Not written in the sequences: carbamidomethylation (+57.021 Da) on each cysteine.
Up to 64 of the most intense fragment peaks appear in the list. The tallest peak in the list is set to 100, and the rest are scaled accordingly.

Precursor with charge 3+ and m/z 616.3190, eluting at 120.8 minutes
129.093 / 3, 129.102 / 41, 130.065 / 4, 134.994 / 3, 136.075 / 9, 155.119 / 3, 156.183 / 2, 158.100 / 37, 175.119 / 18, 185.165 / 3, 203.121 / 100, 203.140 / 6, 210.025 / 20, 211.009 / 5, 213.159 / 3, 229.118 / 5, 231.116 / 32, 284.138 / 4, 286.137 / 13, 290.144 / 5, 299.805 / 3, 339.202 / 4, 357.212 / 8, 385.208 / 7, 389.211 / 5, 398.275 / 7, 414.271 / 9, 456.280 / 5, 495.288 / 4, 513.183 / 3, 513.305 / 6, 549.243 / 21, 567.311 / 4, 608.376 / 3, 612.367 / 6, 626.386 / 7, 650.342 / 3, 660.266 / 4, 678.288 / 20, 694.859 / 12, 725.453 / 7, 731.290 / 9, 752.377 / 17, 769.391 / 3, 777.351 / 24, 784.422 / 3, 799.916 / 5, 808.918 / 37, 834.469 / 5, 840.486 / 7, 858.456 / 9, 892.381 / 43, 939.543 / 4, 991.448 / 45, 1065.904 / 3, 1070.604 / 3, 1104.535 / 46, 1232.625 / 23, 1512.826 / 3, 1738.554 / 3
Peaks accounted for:
175.119 → y1
290.144 → y2
389.211 → y3
549.243 → y4
678.288 → y5
777.351 → y6
892.381 → y7
991.448 → y8
1104.535 → y9
1232.625 → y10
694.859 → y12++
752.377 → y13++
808.918 → y14++
858.456 → y15++
231.116 → b2
660.266 → y5-H2O
799.916 → y14-H2O++
203.121 → a2
185.165 → int(VL-CO)
213.159 → int(VL)
229.118 → int(LD)
286.137 → int(LDG)
385.208 → int(VLDG)
398.275 → int(GVKL)
456.280 → int(KLVD)
Hits:
#1 MVLDGVKLVDVECVDR, probability 0.99
PTMs: only the fixed ones
Elemental formula: C78H135N21O26S2
Calculated monoisotopic mass: 1845.9329 Da
Precursor mass error: +1.3 ppm
Matched intensity: 67%
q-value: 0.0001
From protein: Trafficking protein particle complex subunit (C3747_97g160, A0A2V2WI27)
Location: 58-73
Taxon: Trypanosoma cruzi

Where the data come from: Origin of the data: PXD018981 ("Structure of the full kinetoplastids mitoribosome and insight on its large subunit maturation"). The study covers Leishmania tarentolae and Trypanosoma cruzi cruzi. Digestion was done with trypsin. Instrument used: Q Exactive.